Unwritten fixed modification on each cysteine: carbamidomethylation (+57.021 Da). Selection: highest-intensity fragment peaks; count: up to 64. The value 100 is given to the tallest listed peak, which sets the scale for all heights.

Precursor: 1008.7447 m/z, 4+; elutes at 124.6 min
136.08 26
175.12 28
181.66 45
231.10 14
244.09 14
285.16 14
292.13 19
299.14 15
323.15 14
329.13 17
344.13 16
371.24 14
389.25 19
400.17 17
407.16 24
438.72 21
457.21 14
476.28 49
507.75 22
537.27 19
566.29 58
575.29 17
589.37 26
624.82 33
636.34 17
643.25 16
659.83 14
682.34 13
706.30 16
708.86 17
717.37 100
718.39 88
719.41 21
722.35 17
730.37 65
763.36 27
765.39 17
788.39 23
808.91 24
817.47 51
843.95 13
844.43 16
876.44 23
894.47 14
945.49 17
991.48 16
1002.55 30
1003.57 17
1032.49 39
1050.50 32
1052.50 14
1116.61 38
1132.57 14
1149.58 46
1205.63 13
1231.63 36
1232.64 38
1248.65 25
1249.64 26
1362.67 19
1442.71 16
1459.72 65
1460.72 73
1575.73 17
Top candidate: NAHPM[Oxidation]PVLSSVVNALSAYYQDALDPMDNGQVELSTIR
Chance of being right: 99%
Other candidates: none found
Monoisotopic mass: 4030.9405 Da; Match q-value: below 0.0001; Order not shown by the fragments: N1-H3, P4-V7, L15-A22, L23-D24, P25-M26, G29-Q30, V31-E32, T35-I36
Assigned peaks: y_1 175.12, y_3 389.25, y_4 476.28, y_5 589.37, y_7 817.47, y_9 1002.55, y_10 1116.61, y_11 1231.63, y_13 1459.72, y_13(2+) 730.37, y_15(2+) 844.43, b_3 323.15, b_7 763.36, b_8 876.44, b_8(2+) 438.72, b_10 1050.50, b_11 1149.58, b_11(2+) 575.29, b_12 1248.65, b_12(2+) 624.82, b_13 1362.67, b_14(2+) 717.37, y_3-H2O 371.24, y_13-NH3 1442.71, b_10-H2O 1032.49, b_11-H2O(2+) 566.29, b_14-NH3(2+) 708.86, b_15-NH3(2+) 765.39, b_16-NH3(2+) 808.91, b_17-H2O(2+) 843.95, int QD 244.09, int VNA 285.16, int YQ 292.13, int DPM 344.13, int YQD 407.16, int PMDNGQ 643.25, Y immonium 136.08, y_11 iso1 1232.64, b_12 iso1 1249.64, y_13 iso1 1460.72

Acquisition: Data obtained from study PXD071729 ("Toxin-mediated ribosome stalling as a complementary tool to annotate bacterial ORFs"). The sample derives from Mycobacterium tuberculosis H37Rv. The sample was digested using trypsin. The instrument in this experiment was Orbitrap Eclipse.